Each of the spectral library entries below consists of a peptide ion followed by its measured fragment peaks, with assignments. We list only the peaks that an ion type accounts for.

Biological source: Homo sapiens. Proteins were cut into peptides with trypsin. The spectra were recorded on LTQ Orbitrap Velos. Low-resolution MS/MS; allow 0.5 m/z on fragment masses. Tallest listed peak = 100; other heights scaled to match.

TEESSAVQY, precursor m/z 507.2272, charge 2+
```
- {704.32, 100} [b7]
- {832.20, 95} [b8]
- {409.15, 71} [y3]
- {498.07, 61} [precursor-H2O²⁺]
- {604.99, 45} [b6]
- {480.14, 39} [y4]
- {447.15, 38} [b4]
- {814.24, 28} [b8-H2O]
- {310.07, 25} [y2]
- {410.22, 20} [y3 M+1]
- {182.05, 18} [y1]
- {783.15, 17} [y7]
- {391.24, 6} [y3-H2O]
```
Assignment confidence: 98%